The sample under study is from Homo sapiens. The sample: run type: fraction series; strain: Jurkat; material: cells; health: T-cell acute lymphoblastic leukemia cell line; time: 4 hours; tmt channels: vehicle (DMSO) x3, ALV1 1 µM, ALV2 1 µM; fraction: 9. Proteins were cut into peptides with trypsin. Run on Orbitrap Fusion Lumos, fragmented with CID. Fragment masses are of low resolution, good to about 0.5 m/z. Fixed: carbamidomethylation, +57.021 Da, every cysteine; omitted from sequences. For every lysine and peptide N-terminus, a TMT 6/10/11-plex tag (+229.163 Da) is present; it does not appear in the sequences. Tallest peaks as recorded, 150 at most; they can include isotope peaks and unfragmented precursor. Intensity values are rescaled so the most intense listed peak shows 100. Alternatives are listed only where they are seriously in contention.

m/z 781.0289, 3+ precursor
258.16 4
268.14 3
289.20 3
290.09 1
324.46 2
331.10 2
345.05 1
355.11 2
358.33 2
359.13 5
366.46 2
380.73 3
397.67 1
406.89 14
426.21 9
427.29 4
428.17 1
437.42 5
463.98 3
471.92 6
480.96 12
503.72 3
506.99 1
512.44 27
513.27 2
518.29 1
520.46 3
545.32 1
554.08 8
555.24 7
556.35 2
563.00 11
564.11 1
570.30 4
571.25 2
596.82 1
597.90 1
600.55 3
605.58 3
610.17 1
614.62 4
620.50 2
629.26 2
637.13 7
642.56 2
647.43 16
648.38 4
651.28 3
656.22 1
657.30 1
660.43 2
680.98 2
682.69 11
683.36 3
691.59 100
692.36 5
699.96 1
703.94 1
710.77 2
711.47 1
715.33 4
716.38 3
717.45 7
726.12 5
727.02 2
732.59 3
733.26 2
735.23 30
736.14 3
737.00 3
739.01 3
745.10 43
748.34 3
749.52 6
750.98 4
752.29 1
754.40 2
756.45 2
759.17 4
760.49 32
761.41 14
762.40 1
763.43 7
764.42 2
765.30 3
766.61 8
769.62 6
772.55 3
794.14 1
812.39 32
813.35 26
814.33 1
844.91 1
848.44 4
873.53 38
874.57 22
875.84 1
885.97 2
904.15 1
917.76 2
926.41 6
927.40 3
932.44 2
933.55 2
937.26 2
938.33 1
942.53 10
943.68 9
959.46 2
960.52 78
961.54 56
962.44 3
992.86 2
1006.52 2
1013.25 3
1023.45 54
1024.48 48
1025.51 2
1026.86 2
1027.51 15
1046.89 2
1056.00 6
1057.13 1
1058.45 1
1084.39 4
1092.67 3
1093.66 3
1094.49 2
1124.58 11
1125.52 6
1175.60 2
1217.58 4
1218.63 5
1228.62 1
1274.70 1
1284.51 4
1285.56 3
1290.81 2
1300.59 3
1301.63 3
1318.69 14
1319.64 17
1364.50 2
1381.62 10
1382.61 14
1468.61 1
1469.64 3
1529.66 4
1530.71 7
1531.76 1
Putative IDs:
1. QCELLSPCTPNPCEHGGR: 0.99
Molecular formula: C92[13C]4H154N29[15N]O32S3
Calculated mass: 2340.0612 Da
Mass error: +1.6 ppm
Matched intensity: 57%
Cleavages seen: 13 of 17
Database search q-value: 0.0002
Protein match: Neurogenic locus notch homolog protein 3 (NOTCH3, Q9UM47)
Order taken from the database: C2-E3, C13-E14, G16-R18
Peak labels:
289.20  y3 +GGR
426.21  y4 +H
715.33  y6 +CE
812.39  y7 +P
406.89  y7^2
926.41  y8 +N
1023.45  y9 +P
512.44  y9^2
1124.58  y10 +T
563.00  y10^2
1284.51  y11 +C
1381.62  y12 +P
691.59  y12^2
735.23  y13^2 +S
358.33  b1 +Q
647.43  b3 +CE
760.49  b4 +L
873.53  b5 +L
960.52  b6 +S
480.96  b6^2
1217.58  b8 +PC
1318.69  b9 +T
554.08  y10-H2O^2
942.53  b6-H2O
648.38  b3 M+1
761.41  b4 M+1
874.57  b5 M+1
927.40  y8 M+1
961.54  b6 M+1
1125.52  y10 M+1
1285.56  y11 M+1